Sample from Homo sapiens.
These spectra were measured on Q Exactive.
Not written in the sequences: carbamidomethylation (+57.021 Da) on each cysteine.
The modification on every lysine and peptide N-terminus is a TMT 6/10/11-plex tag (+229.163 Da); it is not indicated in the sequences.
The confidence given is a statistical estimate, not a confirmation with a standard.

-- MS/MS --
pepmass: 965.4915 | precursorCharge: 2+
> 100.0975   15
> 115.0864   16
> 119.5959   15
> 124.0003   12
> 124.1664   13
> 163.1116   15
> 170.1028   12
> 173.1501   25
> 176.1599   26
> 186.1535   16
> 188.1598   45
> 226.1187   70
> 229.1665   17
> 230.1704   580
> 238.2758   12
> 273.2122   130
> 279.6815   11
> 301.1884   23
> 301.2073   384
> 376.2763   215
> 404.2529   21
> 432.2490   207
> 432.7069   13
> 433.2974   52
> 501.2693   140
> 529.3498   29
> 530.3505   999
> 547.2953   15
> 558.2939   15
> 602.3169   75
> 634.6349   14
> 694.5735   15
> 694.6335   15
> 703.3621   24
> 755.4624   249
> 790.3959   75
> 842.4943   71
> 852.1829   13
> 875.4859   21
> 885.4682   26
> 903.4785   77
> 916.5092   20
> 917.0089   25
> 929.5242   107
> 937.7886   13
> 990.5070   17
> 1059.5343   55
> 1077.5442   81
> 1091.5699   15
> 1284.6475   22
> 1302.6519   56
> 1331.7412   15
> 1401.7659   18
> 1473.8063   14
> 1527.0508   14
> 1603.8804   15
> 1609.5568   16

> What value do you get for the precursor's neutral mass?
Using (m/z − 1.00728) × 2, the mass is 1928.968 Da.

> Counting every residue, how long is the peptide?
Number of residues: 14.

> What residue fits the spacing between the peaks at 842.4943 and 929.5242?
Gap: 87.0299 | Match: serine (S) | Residue mass: 87.0320

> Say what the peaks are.
376.2763 = y1; 433.2974 = y2; 530.3505 = y3; 755.4624 = y5; 842.4943 = y6; 929.5242 = y7; 1331.7412 = y11; 301.2073 = b1; 432.2490 = b2; 501.2693 = b3-98; 602.3169 = b4-98; 703.3621 = b5-98; 790.3959 = b6-98; 903.4785 = b7-98; 990.5070 = b8-98; 1077.5442 = b9-98; 1302.6519 = b11-98; 273.2122 = a1; 404.2529 = a2; 916.5092 = p-98(2+); 226.1187 = internal PQ; 230.1704 = cleaved tag; 917.0089 = p-98(2+) 13C

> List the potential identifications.
AMS[Phospho]TTSISSPQPGK (high, 95%)

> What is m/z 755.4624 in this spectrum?
It is y5 at m/z 755.4624: the last 5 residues (PQPGK), charge 1+.

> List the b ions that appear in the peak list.
b1 and b2.

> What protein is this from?
Drebrin-like protein (DBNL, Q9UJU6), residues 267 to 280.